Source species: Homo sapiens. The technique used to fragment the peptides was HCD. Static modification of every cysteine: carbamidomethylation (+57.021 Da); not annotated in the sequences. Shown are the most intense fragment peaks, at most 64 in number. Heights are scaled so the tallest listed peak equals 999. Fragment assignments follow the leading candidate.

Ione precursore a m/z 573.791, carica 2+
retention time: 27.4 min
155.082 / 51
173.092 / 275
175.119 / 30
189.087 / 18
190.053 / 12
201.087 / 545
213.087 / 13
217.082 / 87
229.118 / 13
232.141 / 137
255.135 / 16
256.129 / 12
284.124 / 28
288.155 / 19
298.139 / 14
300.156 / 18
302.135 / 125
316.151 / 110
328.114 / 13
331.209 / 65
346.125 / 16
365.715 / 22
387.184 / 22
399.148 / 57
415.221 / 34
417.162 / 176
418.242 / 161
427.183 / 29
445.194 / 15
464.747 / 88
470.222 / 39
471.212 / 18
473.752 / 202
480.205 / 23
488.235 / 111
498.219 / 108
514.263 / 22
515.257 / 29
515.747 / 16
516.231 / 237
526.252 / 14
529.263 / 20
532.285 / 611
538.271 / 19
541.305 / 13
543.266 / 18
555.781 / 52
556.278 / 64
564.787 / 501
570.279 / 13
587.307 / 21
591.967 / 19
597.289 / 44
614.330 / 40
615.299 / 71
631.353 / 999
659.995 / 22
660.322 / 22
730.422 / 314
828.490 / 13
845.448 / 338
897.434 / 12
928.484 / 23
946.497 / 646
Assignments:
  175.119 y1
  232.141 y2
  331.209 y3
  418.242 y4
  532.285 y5
  631.353 y6
  730.422 y7
  365.715 y7(2+)
  845.448 y8
  946.497 y9
  473.752 y9(2+)
  538.271 y10(2+)
  201.087 b2
  302.135 b3
  417.162 b4
  516.231 b5
  615.299 b6
  515.257 y5-NH3
  614.330 y6-NH3
  928.484 y9-H2O
  464.747 y9-H2O(2+)
  529.263 y10-H2O(2+)
  284.124 b3-H2O
  399.148 b4-H2O
  498.219 b5-H2O
  597.289 b6-H2O
  897.434 b9-H2O
  173.092 a2
  488.235 a5
  587.307 a6
  564.787 precursor-H2O(2+)
  189.087 TD-CO internal
  217.082 TD internal
  298.139 TDV-H2O internal
  316.151 TDV internal
  328.114 ETD-H2O internal
  346.125 ETD internal
  415.221 TDVV internal
  445.194 ETDV internal
Candidate sequences:
1) AETDVVNSVGR	99%
Mods: none; Chemical formula: C46H79N15O19; Bonds covered: 10 of 10; From protein: Ankyrin repeat and MYND domain-containing protein 2 (ANKMY2, Q8IV38); Species: Homo sapiens; Order taken from the database: none